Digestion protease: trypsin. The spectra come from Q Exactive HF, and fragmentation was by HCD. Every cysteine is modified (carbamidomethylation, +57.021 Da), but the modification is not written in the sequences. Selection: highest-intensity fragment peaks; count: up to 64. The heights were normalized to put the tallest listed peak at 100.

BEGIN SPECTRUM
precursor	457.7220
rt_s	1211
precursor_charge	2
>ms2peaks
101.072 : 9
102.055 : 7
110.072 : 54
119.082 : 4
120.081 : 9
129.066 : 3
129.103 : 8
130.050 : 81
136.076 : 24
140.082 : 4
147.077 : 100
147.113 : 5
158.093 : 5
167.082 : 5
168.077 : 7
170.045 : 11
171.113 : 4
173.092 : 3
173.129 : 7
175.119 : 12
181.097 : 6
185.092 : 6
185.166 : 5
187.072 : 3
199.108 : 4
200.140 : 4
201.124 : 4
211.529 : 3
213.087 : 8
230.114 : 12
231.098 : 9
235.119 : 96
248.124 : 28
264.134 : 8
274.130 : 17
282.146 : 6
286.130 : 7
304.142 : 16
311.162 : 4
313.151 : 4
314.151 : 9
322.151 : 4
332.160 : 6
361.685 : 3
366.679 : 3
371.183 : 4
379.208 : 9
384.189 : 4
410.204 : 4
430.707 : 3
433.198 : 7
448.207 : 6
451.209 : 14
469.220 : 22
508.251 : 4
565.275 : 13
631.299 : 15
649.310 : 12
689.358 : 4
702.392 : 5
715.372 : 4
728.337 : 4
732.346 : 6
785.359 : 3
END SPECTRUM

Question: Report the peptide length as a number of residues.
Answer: The peptide has 8 residues.

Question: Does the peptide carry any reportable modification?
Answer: No modification to report.

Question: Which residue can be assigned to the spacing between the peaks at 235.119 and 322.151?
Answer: Here the gap is 87.032, a match for serine (S) with its residue mass of 87.032.

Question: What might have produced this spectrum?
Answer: HPSFPTTQ
Certainty: 98%

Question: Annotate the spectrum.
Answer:
* 147.08 = y1+
* 235.12 = b2+
* 130.05 = y1-NH3+
* 110.07 = H immonium
* 248.12 = y2+
* 469.22 = b4+
* 304.14 = b3-H2O+
* 451.21 = b4-H2O+
* 230.11 = y2-H2O+
* 649.31 = b6-H2O+
* 120.08 = F immonium
* 101.07 = Q immonium
* 231.10 = y2-NH3+
* 314.15 = int(PSF-H2O)
* 332.16 = int(PSF)
* 181.10 = int(PT-H2O)
* 185.09 = int(PS)
* 167.08 = int(PS-H2O)
* 171.11 = int(PT-CO)
* 322.15 = b3+
* 199.11 = int(PT)
* 129.07 = y1-H2O+

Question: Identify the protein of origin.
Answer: Nidogen-2 (NID2, Q14112), residues 715 to 722.

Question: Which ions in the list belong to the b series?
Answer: b2, b3 and b4.

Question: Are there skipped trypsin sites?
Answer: The peptide contains none.

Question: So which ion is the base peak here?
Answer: m/z 147.077: y1+, the last residue (Q), charge 1+.